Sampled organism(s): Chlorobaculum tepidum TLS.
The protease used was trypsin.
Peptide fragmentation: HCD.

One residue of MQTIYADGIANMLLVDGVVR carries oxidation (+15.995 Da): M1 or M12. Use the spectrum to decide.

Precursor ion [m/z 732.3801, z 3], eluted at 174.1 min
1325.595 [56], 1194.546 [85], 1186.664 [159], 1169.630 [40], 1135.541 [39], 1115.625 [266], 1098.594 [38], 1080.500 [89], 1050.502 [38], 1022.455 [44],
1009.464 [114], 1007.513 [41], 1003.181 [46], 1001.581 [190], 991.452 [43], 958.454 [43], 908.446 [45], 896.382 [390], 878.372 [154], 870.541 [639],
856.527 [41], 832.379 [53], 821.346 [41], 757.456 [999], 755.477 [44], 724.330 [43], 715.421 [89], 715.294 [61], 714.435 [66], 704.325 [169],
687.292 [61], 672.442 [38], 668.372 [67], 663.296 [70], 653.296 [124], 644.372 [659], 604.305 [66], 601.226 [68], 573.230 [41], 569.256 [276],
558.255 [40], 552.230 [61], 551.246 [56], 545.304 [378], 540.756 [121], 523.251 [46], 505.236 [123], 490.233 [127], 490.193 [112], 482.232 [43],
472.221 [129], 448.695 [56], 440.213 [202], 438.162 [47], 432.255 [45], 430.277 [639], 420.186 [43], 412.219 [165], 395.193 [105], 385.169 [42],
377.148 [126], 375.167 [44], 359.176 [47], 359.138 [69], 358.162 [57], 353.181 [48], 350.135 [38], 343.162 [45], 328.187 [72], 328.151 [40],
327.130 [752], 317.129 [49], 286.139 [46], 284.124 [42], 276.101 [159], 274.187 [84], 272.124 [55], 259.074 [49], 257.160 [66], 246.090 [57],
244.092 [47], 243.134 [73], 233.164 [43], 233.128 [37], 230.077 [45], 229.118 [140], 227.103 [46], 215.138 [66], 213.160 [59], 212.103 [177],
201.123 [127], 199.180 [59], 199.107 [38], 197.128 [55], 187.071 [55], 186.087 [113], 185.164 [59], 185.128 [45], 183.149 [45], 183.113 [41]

The fragment evidence, b8 at 896.382, y9 at 1001.581 and y10 at 1115.625, agrees with M1 but not with M12. The modification is placed on M1, which gives M[Oxidation]QTIYADGIANMLLVDGVVR.

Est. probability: 99%
Fragment assignments: IA internal at 185.128, LV-CO internal at 185.164, AN internal at 186.087, AD internal at 187.071, TI-H2O internal at 197.128, b2-CH4SO at 212.103, LV internal at 213.160, TI internal at 215.138, ADG internal at 244.092, NM internal at 246.090, y2-NH3 at 257.160, b2-NH3 at 259.074, VDG internal at 272.124, y2 at 274.187, b2 at 276.101, DGI internal at 286.139, ANM internal at 317.129, LVD internal at 328.187, YAD internal at 350.135, b3-H2O at 359.138, NML internal at 359.176, b3 at 377.148, y4 at 430.277, b4-H2O at 472.221, b4 at 490.233, y5 at 545.304, y6 at 644.372, b5 at 653.296, b6 at 724.330, y7 at 757.456, b7-H2O at 821.346, b8-CH4SO at 832.379, y8 at 870.541, b8-H2O at 878.372, b8 at 896.382, b9-H2O at 991.452, y9 at 1001.581, b9 at 1009.464, b10 at 1080.500, y10-NH3 at 1098.594, y10 at 1115.625, y11-NH3 at 1169.630, y11 at 1186.664, b11 at 1194.546, b12 at 1325.595